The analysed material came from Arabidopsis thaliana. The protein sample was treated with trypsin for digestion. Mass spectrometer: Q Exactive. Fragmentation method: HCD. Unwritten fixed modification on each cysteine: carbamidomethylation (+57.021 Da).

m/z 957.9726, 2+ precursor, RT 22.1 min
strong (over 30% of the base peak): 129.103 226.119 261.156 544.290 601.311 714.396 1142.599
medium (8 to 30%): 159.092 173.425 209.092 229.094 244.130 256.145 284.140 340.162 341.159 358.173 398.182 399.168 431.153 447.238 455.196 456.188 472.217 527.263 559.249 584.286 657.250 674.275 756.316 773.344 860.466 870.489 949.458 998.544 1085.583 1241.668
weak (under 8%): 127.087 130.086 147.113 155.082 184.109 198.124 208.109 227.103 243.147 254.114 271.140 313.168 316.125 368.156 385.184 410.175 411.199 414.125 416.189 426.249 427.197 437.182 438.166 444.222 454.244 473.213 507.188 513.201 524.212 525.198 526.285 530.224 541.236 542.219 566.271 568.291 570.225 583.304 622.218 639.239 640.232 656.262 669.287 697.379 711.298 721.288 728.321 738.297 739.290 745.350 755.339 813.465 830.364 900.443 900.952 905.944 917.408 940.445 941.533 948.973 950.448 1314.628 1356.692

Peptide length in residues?
19 residues.

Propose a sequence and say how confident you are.
1. DKNNSDVGSGAGVLGPWNK	99%

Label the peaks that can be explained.
601.31: y5 | 544.29: y4 | 714.40: y6 | 261.16: y2 | 129.10: y1-H2O | 1142.60: y12 | 226.12: b2-H2O | 244.13: b2 | 674.28: b6 | 870.49: y8 | 358.17: b3 | 584.29: y5-NH3 | 998.54: y10 | 773.34: b7 | 284.14: internal PW | 949.46: p-NH3^2+ | 472.22: b4 | 256.15: internal PW-CO | 431.15: internal NNSD | 527.26: y4-NH3 | 398.18: internal PWN | 657.25: b6-NH3 | 159.09: W immonium | 559.25: b5 | 340.16: b3-H2O | 756.32: b7-NH3 | 1085.58: y11 | 447.24: y3 | 1241.67: y13 | 229.09: internal NN | 243.15: y2-H2O | 941.53: y9 | 745.35: a7 | 656.26: b6-H2O | 155.08: internal GP | 147.11: y1 | 542.22: b5-NH3 | 948.97: p-H2O^2+ | 127.09: internal GP-CO | 130.09: y1-NH3 | 541.24: b5-H2O | 813.47: y7 | 830.36: b8 | 227.10: b2-NH3 | 755.34: b7-H2O | 1356.69: y14 | 316.13: internal NNS | 454.24: internal LGPW | 917.41: b9 | 444.22: a4 | 1314.63: b14

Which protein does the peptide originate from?
DNA-directed RNA polymerase V subunit 1 (NRPE1, Q5D869), residues 1468 to 1486 (shared; other genes: 4).

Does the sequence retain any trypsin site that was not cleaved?
1 skipped, after K2.

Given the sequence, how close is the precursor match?
Calculation gives m/z 957.9689, hence an error of +3.9 ppm.